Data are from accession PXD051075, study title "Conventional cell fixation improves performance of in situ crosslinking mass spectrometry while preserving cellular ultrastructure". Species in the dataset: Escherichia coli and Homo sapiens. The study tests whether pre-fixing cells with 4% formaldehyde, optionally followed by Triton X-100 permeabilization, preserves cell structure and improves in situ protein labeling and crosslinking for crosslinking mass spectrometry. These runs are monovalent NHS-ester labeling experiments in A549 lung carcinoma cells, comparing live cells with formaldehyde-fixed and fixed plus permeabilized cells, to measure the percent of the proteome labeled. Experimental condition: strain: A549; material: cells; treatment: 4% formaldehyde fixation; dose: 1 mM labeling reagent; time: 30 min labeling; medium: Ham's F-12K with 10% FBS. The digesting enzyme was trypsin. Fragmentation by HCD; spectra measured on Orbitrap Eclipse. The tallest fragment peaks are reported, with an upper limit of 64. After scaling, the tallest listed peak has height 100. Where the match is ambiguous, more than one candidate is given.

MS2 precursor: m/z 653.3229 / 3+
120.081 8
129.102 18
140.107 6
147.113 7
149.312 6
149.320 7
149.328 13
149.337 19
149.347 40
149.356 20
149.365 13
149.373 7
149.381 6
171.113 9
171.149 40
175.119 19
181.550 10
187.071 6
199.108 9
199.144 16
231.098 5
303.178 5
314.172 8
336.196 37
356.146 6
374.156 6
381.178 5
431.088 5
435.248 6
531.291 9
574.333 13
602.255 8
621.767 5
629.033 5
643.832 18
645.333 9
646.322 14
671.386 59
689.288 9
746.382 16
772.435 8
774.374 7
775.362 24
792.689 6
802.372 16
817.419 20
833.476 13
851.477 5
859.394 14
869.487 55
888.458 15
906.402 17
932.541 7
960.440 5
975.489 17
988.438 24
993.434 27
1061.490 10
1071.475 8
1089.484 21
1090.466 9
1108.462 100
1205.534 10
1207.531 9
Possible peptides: {"TDRGGDSIGETPTPGASK[Propionyl]R": "good"}
Precursor error: -1.6 ppm; Matched intensity: 34%; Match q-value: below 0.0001; Taxon: Homo sapiens; Observed mass: 1956.947 Da; Residues whose order the peaks leave open: T1-D6, G15-K18
Annotated peaks: y1 175.119, y5 574.333, y6 671.386, y6^2 336.196, y7 772.435, y8 869.487, y8^2 435.248, b6 602.255, b7 689.288, b8 802.372, b9 859.394, b10 988.438, b11 1089.484, y8-H2O 851.477, b11-H2O 1071.475, a8 774.374, a10 960.440, a11 1061.490